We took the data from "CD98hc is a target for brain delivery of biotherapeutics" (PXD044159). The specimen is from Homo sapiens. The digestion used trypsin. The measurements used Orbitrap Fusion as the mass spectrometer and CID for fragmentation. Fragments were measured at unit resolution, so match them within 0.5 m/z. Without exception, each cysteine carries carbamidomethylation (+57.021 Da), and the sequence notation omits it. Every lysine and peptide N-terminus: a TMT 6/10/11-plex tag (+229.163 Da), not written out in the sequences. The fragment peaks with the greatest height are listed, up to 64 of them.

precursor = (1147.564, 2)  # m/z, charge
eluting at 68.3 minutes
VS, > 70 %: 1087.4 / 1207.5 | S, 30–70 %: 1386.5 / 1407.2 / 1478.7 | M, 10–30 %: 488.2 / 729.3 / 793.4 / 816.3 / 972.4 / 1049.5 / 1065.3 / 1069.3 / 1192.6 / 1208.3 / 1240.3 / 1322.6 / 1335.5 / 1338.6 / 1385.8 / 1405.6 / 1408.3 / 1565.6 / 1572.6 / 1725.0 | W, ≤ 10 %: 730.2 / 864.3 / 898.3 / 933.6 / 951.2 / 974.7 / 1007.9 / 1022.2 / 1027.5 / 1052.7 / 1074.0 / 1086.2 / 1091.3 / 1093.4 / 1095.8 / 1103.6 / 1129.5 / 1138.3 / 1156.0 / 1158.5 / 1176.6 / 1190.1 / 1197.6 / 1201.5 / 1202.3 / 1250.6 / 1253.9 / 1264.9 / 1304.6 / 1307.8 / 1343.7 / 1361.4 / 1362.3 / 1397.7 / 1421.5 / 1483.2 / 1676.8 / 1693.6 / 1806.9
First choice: EELQSGVDAANSAAQQYQR [firm]
Modifications: only the fixed ones | Calculated monoisotopic mass: 2293.1138 Da | Explained intensity: 50% | Bond coverage: 13 of 18 | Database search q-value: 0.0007 | From protein: Ras GTPase-activating-like protein IQGAP1 (IQGAP1, P46940) | Residues: 369-387 | Organism: Homo sapiens | Residues the ladder does not order: E1-E2, Q15-R19
Peak assignments: [(488.2, "b2"), (729.3, "b4"), (730.2, "b4+i"), (793.4, "y6"), (816.3, "b5"), (864.3, "y7"), (951.2, "y8"), (972.4, "b7"), (1065.3, "y9"), (1069.3, "b8-H2O"), (1087.4, "b8"), (1158.5, "b9"), (1207.5, "y11"), (1208.3, "y11+i"), (1304.6, "y12-H2O"), (1322.6, "y12"), (1343.7, "b11"), (1421.5, "y13"), (1478.7, "y14"), (1565.6, "y15"), (1572.6, "b14"), (1676.8, "y16-NH3"), (1693.6, "y16"), (1806.9, "y17")]